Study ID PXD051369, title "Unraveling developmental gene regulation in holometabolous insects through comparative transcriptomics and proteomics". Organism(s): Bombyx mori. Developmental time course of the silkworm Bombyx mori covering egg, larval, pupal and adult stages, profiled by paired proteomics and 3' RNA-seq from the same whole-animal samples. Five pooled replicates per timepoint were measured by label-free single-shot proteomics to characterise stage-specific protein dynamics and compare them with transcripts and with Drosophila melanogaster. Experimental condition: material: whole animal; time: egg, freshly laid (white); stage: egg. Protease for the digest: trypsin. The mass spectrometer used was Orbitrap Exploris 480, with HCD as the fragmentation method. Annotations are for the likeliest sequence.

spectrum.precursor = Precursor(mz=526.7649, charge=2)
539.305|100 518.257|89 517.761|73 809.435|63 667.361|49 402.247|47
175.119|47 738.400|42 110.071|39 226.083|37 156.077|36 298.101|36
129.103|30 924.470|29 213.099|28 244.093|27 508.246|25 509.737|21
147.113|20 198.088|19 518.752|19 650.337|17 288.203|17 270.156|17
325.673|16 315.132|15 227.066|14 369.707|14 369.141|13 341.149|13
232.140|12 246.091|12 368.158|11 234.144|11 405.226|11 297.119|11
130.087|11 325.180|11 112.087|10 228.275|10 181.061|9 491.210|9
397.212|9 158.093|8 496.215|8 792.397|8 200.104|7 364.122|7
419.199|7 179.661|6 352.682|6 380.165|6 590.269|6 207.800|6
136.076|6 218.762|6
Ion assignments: 175.119 y1 +R; 288.203 y2 +L; 402.247 y3 +N; 539.305 y4 +H; 270.156 y4++; 667.361 y5 +Q; 738.400 y6 +A; 369.707 y6++; 809.435 y7 +A; 405.226 y7++; 924.470 y8 +D; 244.093 b2 +QD; 315.132 b3 +A; 158.093 y1-NH3; 650.337 y5-NH3; 325.673 y5-NH3++; 792.397 y7-NH3; 226.083 b2-H2O; 227.066 b2-NH3; 297.119 b3-H2O; 298.101 b3-NH3; 368.158 b4-H2O; 369.141 b4-NH3; 496.215 b5-H2O; 517.761 precursor-H2O++; 518.257 precursor-NH3++; 200.104 int(AQ); 110.071 immonium H; 112.087 immonium R-NH3
ID: QDAAQHNLR, 0.99
PTMs: none; Chemical formula: C42H69N17O15; Theoretical neutral mass: 1051.5159 Da; Mass error: -0.6 ppm; Order taken from the database: none